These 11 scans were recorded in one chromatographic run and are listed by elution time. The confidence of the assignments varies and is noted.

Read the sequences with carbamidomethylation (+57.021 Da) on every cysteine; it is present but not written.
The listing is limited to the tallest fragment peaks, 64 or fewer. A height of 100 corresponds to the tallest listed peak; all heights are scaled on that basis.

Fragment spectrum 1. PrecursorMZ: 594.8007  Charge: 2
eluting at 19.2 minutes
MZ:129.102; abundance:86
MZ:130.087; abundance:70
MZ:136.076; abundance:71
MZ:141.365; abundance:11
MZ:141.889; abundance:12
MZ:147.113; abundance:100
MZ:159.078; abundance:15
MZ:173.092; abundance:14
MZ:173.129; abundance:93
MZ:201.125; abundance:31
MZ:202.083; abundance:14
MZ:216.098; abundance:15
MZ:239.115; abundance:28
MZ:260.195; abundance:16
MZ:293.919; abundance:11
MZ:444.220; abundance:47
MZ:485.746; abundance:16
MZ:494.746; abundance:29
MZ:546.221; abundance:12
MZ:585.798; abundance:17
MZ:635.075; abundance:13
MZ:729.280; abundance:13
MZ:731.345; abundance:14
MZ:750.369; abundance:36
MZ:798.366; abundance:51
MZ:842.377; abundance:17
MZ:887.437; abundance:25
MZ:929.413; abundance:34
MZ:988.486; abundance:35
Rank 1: SLTHTEEMIK
Conf.: 99%
Peak identities: 129.102 -> y1-H2O, 130.087 -> y1-NH3, 147.113 -> y1, 173.129 -> a2, 201.125 -> b2, 239.115 -> int TH, 260.195 -> y2, 444.220 -> y7 2+, 485.746 -> y8-H2O 2+, 494.746 -> y8 2+, 585.798 -> parent-H2O 2+, 750.369 -> y6, 798.366 -> b7, 887.437 -> y7, 929.413 -> b8, 988.486 -> y8

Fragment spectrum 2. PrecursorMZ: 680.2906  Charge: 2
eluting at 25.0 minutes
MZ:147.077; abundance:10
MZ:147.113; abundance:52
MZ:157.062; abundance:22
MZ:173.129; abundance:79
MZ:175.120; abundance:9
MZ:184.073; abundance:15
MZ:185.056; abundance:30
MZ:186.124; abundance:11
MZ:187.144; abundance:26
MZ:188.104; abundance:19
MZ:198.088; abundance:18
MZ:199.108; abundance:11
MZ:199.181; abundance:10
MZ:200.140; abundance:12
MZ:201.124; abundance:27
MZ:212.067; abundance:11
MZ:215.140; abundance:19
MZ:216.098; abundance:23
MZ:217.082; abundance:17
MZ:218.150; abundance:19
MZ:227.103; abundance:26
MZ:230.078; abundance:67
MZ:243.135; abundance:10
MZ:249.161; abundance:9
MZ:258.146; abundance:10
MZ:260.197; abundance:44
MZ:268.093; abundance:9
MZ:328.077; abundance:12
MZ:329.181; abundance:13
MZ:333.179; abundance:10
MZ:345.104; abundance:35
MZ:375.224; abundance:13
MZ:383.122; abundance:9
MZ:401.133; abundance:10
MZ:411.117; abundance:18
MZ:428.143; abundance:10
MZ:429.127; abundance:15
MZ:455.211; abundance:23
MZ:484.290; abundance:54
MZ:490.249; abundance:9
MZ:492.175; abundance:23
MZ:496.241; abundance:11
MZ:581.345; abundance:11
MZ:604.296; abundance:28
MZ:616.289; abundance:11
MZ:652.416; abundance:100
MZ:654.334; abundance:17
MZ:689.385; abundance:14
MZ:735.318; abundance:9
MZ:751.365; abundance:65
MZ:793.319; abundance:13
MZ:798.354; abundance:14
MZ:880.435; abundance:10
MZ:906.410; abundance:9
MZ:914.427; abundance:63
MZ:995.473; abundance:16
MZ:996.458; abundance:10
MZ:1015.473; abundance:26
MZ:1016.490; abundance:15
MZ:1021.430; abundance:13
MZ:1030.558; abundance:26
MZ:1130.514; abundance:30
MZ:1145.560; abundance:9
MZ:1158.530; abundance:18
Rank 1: NN[Deamidated]DTYFNDDIK
Conf.: 70%
Runners-up: N[Deamidated]NDTYFNDDIK - 30%
Same sequence; the site is what is uncertain.
Peak identities, assuming the first: 147.113 -> y1, 212.067 -> b2-H2O, 230.078 -> b2, 260.197 -> y2, 328.077 -> b3-NH3, 345.104 -> b3, 375.224 -> y3, 428.143 -> b4-H2O, 429.127 -> b4-NH3, 490.249 -> y4, 492.175 -> int FNDD, 604.296 -> y5, 751.365 -> y6, 914.427 -> y7, 1015.473 -> y8, 1130.514 -> y9

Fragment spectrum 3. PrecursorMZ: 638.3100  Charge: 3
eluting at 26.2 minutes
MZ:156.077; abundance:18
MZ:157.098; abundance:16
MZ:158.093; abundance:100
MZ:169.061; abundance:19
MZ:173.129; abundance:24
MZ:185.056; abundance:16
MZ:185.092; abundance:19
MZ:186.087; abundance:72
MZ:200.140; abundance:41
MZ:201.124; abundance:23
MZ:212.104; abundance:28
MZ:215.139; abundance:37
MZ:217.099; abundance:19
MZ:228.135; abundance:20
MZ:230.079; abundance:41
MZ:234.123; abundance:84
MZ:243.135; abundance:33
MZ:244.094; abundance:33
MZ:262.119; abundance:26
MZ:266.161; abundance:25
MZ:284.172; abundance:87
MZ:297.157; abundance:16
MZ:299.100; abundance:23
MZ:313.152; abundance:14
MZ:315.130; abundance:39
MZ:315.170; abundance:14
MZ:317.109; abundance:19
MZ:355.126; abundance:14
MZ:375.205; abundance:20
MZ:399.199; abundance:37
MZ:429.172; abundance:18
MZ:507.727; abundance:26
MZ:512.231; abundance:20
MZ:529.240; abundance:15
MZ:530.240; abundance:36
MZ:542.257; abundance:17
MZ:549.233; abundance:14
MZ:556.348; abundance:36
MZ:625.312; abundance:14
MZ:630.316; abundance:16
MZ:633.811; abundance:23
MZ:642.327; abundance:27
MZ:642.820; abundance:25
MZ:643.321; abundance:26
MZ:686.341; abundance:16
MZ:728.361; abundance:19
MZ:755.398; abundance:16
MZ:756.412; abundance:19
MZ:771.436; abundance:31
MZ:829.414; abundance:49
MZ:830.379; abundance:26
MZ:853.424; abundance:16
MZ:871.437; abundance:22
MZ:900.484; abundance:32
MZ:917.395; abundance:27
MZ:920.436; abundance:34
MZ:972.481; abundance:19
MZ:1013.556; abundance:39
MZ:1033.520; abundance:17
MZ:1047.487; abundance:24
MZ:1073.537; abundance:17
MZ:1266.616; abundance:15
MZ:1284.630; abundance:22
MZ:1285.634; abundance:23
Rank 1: NAENISPNTTDLIMN[Deamidated]HK
Conf.: 99%
Peak identities: 158.093 -> a2, 169.061 -> b2-NH3, 186.087 -> b2, 266.161 -> y2-H2O, 284.172 -> y2, 313.152 -> int PNT, 315.130 -> b3, 399.199 -> y3, 429.172 -> b4, 512.231 -> y4-H2O, 530.240 -> y4, 542.257 -> b5, 633.811 -> y11-H2O 2+, 642.820 -> y11 2+, 643.321 -> y5, 686.341 -> y12 2+, 756.412 -> y6, 853.424 -> y7-H2O, 871.437 -> y7, 972.481 -> y8, 1073.537 -> y9, 1266.616 -> y11-H2O, 1284.630 -> y11, 1285.634 -> y11 13C

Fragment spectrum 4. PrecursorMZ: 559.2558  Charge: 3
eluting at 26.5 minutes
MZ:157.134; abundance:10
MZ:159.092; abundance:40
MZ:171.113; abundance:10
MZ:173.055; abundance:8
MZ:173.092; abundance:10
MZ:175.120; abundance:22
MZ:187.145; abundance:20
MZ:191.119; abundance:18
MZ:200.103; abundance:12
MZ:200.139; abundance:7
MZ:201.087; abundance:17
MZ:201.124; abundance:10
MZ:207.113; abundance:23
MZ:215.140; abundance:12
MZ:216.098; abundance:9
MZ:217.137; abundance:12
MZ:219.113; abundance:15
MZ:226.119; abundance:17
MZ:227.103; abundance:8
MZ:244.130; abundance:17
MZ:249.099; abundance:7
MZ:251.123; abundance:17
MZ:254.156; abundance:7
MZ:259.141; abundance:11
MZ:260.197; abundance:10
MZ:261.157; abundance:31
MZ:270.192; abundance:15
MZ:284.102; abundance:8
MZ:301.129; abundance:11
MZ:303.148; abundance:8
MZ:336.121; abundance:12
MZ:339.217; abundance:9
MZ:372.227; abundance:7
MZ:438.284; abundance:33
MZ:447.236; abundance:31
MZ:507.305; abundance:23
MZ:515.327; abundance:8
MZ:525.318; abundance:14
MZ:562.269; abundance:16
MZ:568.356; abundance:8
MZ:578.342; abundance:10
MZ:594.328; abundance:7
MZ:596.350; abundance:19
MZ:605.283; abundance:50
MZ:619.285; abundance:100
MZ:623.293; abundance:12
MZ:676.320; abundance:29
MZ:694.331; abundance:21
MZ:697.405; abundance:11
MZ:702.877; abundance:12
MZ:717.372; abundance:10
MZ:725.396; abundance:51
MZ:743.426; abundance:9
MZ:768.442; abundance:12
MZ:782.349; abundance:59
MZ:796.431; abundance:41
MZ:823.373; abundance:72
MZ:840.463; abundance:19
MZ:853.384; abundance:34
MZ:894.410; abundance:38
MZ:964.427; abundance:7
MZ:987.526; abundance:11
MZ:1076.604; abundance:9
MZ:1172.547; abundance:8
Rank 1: RLS[Phospho]VSAEAYGDWNK
Conf.: 98%
Peak identities: 159.092 -> W immonium, 173.055 -> int GD, 173.092 -> int AE-CO, 201.087 -> int AE, 244.130 -> y2-NH3, 261.157 -> y2, 270.192 -> b2, 301.129 -> int WN, 303.148 -> b5-H2O 2+, 336.121 -> int YGD, 339.217 -> b3-H3PO4, 438.284 -> b4-H3PO4, 447.236 -> y3, 525.318 -> b5-H3PO4, 562.269 -> y4, 596.350 -> b6-H3PO4, 605.283 -> b5-H2O, 619.285 -> y5, 623.293 -> b5, 676.320 -> b6-H2O, 694.331 -> b6, 725.396 -> b7-H3PO4, 782.349 -> y6, 796.431 -> b8-H3PO4, 823.373 -> b7, 853.384 -> y7, 894.410 -> b8, 964.427 -> y8-H2O

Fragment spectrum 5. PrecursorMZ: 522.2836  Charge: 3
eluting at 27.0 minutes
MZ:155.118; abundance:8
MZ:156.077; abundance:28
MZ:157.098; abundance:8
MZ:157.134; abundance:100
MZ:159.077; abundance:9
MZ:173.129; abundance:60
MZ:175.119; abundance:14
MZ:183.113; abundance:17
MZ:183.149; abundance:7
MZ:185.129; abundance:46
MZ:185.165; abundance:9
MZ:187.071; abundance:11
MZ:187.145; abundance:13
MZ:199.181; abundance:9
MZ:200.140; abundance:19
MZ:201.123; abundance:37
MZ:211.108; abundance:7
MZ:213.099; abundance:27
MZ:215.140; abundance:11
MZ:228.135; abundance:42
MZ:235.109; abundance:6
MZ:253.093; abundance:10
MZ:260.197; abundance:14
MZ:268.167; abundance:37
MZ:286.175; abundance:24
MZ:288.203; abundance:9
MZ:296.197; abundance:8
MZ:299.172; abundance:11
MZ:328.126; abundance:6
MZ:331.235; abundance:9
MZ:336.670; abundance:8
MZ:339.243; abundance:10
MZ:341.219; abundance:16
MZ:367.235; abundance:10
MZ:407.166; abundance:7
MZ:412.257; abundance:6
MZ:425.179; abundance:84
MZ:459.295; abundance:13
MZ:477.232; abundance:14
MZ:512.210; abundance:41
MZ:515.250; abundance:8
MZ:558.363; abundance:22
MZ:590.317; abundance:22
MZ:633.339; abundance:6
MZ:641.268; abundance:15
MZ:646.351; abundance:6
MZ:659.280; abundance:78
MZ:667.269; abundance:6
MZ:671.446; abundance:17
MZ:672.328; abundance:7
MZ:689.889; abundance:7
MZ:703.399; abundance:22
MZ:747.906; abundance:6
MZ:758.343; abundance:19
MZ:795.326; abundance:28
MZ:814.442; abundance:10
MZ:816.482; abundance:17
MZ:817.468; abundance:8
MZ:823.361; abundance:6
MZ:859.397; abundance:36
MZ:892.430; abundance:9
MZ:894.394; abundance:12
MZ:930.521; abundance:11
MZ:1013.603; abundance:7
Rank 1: ADIDHDQVLVQAIK
Conf.: 90%
Peak identities: 159.077 -> a2, 187.071 -> b2, 260.197 -> y2, 331.235 -> y3, 459.295 -> y4, 558.363 -> y5, 633.339 -> y11 2+, 667.269 -> b6, 671.446 -> y6, 689.889 -> y12 2+, 795.326 -> b7, 894.394 -> b8, 1013.603 -> y9

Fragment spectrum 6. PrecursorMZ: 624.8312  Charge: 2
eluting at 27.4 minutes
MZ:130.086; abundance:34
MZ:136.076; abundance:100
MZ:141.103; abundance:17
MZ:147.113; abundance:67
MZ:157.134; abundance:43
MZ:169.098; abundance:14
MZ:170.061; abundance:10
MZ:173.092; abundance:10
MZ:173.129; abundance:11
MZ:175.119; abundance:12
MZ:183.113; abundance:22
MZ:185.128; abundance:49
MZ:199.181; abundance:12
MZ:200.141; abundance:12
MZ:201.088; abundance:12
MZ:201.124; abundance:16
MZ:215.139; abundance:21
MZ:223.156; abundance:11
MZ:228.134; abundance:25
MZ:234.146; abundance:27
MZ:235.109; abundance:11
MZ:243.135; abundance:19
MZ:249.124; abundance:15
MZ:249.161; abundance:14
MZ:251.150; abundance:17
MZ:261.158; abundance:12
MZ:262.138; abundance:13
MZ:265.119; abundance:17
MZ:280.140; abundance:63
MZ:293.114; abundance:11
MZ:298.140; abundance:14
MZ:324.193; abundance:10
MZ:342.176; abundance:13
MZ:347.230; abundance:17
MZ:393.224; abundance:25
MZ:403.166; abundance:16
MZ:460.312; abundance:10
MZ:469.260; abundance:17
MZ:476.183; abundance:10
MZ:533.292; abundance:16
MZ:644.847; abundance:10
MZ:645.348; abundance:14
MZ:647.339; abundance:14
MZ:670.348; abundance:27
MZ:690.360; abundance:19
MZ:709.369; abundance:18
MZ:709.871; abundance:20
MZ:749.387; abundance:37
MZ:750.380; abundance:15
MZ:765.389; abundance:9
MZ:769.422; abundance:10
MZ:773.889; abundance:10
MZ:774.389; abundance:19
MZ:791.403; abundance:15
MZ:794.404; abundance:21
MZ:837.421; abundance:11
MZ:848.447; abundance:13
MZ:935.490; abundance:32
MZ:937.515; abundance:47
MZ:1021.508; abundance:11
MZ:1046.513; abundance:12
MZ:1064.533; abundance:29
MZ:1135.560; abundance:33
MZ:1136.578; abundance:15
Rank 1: IAESVCEIISK
Conf.: 99%
Peak identities: 130.086 -> y1-NH3, 147.113 -> y1, 157.134 -> a2, 185.128 -> b2, 234.146 -> y2, 347.230 -> y3, 403.166 -> int CEI, 460.312 -> y4, 476.183 -> int ESVC, 749.387 -> y6, 848.447 -> y7, 935.490 -> y8, 1046.513 -> y9-H2O, 1064.533 -> y9, 1135.560 -> y10

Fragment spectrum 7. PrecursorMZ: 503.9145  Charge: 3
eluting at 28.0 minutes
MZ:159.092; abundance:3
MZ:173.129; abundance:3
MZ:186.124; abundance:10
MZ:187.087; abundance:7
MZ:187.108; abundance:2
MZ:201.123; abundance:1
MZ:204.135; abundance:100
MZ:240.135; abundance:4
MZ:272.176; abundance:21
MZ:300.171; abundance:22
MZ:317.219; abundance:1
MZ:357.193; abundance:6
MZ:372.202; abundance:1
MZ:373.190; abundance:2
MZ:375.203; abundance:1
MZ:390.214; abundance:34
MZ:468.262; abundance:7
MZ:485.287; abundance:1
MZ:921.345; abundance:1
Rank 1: unidentified

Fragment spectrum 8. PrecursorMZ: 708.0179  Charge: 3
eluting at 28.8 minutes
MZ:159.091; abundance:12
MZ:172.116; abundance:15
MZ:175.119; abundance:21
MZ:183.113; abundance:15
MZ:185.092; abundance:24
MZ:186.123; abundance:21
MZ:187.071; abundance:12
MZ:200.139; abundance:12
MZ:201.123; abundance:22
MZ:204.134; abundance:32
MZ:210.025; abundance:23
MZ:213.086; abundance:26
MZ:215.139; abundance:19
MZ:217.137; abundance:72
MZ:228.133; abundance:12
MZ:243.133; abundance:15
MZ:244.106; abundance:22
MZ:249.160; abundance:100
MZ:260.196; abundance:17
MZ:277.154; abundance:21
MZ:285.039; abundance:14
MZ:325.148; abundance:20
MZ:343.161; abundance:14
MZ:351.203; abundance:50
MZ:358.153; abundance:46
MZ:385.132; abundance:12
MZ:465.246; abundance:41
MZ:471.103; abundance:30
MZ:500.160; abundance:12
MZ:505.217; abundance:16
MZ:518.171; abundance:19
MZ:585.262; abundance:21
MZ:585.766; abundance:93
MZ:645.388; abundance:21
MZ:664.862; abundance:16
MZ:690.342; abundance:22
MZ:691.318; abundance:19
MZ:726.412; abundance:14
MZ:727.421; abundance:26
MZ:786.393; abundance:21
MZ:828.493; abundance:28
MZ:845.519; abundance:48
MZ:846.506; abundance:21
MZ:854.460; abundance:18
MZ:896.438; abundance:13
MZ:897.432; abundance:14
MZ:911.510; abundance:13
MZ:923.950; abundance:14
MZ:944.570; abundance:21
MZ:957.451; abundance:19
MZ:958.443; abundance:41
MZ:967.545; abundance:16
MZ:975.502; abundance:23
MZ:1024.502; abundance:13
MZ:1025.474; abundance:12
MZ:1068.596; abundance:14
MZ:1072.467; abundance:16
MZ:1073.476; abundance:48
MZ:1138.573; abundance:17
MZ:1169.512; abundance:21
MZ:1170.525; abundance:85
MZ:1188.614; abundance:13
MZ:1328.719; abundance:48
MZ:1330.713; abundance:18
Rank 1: IYN[Deamidated]GEDTPYTLQSHELLK
Conf.: 80%
Runners-up: something else - 20%
Peak identities: 249.160 -> a2, 260.196 -> y2, 277.154 -> b2, 664.862 -> y11 2+, 726.412 -> y6, 1068.596 -> y9, 1328.719 -> y11

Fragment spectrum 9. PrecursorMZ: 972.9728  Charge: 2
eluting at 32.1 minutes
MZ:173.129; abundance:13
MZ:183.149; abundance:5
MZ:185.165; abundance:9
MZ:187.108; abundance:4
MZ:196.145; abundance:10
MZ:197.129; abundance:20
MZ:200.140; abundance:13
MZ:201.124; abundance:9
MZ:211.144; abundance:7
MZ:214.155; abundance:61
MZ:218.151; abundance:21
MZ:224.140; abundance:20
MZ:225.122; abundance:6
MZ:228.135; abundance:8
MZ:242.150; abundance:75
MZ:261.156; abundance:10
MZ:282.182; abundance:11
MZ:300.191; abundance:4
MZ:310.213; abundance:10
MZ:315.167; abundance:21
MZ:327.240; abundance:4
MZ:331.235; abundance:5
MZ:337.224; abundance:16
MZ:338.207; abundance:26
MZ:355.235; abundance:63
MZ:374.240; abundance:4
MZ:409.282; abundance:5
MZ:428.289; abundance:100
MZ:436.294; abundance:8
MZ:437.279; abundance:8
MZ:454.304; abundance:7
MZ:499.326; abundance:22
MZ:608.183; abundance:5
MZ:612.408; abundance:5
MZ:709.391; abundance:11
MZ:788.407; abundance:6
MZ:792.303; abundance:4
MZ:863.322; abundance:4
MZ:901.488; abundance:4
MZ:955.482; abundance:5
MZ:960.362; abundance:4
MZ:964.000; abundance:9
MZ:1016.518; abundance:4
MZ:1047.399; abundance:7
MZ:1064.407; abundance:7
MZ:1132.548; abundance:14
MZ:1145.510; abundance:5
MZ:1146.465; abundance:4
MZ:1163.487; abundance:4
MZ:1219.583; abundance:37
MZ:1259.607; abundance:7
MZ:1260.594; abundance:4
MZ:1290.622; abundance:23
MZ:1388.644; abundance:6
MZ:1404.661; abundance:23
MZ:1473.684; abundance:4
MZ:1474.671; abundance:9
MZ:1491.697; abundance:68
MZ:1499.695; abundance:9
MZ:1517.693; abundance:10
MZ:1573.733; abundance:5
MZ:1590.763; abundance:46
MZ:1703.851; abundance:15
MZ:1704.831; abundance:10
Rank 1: SINIEENEDINNWINK
Conf.: 90%
Peak identities: 173.129 -> a2, 201.124 -> b2, 261.156 -> y2, 315.167 -> b3, 374.240 -> y3, 788.407 -> y6, 901.488 -> y7, 1016.518 -> y8, 1259.607 -> y10, 1388.644 -> y11, 1517.693 -> y12

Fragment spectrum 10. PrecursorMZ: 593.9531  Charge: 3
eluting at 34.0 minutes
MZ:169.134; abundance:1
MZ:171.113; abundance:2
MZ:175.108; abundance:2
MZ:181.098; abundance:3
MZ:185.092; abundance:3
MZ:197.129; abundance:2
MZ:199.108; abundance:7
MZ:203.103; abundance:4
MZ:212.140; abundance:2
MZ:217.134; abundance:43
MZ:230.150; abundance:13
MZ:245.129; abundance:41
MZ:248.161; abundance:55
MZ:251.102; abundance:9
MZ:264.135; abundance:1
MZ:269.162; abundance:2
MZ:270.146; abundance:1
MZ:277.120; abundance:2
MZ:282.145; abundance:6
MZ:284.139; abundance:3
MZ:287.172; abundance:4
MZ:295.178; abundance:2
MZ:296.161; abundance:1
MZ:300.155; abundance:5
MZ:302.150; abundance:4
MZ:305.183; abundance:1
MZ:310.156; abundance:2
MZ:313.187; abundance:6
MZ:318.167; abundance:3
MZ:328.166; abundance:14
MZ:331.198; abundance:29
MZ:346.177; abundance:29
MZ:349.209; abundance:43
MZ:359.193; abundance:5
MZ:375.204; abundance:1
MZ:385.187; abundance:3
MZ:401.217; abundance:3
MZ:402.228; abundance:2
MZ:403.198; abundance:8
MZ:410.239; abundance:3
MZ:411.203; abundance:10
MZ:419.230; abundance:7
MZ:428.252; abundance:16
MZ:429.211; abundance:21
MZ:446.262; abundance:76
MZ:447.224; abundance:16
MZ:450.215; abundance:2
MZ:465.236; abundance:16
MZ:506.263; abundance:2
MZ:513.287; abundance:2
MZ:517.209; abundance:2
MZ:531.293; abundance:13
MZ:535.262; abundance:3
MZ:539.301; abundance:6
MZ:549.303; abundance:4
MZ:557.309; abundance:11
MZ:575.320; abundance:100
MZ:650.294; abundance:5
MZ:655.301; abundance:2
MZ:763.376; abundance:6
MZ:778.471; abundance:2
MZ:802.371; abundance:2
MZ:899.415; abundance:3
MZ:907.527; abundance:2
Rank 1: ICDQISDAILDSCLR picked at isotope +1
Conf.: 45%
Runners-up: something else - 55%
Peak identities: 517.209 -> b4, 535.262 -> y4, 650.294 -> y5, 763.376 -> y6

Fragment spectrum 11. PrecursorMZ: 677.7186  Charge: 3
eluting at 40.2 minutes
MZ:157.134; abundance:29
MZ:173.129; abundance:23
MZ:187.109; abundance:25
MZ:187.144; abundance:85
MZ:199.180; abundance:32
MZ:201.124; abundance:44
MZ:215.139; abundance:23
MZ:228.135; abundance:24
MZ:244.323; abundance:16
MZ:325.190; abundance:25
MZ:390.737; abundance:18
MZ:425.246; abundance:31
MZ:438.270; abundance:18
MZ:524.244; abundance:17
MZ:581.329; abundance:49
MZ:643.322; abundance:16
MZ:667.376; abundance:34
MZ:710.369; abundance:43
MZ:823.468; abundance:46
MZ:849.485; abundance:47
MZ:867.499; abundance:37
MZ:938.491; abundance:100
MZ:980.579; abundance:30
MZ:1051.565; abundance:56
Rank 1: DVKPINISLIDLEYTAVK
Conf.: 90%
Peak identities: 187.109 -> a2, 201.124 -> y4-NH3 2+, 228.135 -> int IN, 325.190 -> b3-H2O, 390.737 -> b7 2+, 425.246 -> b8-H2O 2+, 438.270 -> int PINI, 581.329 -> y5, 667.376 -> b6, 710.369 -> y6, 823.468 -> y7, 849.485 -> b8-H2O, 867.499 -> b8, 938.491 -> y8, 980.579 -> b9, 1051.565 -> y9

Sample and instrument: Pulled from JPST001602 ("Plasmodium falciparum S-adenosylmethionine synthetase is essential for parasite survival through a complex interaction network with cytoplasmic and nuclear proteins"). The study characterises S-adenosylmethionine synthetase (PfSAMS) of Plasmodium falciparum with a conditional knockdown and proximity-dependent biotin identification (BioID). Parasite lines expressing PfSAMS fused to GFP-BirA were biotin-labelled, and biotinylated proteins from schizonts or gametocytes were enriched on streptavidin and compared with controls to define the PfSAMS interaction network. Peptides were generated by digestion with trypsin. Dissociation method: HCD.